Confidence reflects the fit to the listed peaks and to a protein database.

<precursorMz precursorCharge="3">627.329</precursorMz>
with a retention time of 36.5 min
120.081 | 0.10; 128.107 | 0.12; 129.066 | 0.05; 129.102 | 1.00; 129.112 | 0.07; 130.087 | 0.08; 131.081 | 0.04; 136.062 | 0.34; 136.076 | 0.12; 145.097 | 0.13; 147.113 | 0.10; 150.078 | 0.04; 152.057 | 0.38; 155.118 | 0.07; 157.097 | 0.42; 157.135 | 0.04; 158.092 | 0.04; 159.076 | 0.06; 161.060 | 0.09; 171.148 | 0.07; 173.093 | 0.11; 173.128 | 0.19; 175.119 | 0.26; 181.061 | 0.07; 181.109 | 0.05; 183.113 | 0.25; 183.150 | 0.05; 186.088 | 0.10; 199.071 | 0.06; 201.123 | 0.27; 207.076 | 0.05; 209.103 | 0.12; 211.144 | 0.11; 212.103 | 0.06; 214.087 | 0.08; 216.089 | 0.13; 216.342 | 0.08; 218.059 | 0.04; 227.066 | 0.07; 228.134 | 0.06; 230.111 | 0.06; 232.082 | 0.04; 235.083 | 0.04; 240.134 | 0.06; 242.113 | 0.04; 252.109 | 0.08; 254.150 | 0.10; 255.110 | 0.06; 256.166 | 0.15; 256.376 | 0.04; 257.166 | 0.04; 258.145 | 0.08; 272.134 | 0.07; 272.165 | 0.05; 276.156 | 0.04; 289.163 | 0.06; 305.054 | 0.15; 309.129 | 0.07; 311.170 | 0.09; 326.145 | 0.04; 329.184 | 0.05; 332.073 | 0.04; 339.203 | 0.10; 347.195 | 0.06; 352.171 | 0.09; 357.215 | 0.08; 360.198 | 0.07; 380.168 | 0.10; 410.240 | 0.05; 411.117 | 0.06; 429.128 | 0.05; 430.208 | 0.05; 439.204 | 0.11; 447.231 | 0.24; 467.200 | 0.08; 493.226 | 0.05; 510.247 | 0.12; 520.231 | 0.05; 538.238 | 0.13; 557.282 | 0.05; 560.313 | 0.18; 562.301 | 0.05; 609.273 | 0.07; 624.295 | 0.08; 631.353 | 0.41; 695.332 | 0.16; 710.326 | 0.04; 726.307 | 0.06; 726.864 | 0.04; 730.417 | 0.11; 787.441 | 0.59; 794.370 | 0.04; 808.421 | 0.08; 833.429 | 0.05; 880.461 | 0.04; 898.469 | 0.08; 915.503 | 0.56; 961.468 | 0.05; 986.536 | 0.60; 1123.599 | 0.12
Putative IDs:
- GVVTASAGNHAQGVALSANR 99%
Modified residues: none | Formula: C77H130N28O27 | Intensity explained: 59% | Bonds covered: 15 of 19 | Species: Proteus mirabilis
Explained peaks:
| m/z | ion |
|---|---|
| 129.102 | a2 |
| 986.536 | y10 |
| 787.441 | y8 |
| 915.503 | y9 |
| 157.097 | b2 |
| 631.353 | y6 |
| 201.123 | internal-VT |
| 175.119 | y1 |
| 183.113 | internal-VT-H2O |
| 447.231 | y4 |
| 173.128 | internal-VT-CO |
| 560.313 | y5 |
| 256.166 | b3 |
| 145.097 | internal-TA-CO |
| 1123.599 | y11 |
| 209.103 | internal-HA |
| 730.417 | y7 |
| 173.093 | internal-TA |
| 380.168 | internal-AGNH |
| 186.088 | internal-QG |
| 339.203 | b4-H2O |
| 898.469 | y9-NH3 |
| 252.109 | internal-NH |
| 357.215 | b4 |
| 129.112 | imm. R |
| 360.198 | y3 |
| 309.129 | internal-GNH |
| 272.134 | y2-NH3 |
| 159.076 | internal-AS |
| 228.134 | internal-GVA |
| 289.163 | y2 |
| 562.301 | y11^2 |
| 410.240 | b5-H2O |
| 181.109 | internal-HA-CO |
| 430.208 | y4-NH3 |
| 129.066 | internal-AG |
| 726.864 | y15^2 |
| 131.081 | internal-AS-CO |
| 158.092 | y1-NH3 |

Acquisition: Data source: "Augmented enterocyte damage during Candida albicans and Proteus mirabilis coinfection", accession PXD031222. Organisms in this study: Candida albicans and Proteus mirabilis HI4320. Sample conditions: strain: HI4320; medium: KBM cell culture medium; treatment: none (unconditioned medium); time: 5 h. The digest was prepared with trypsin. MS instrument: Q Exactive HF.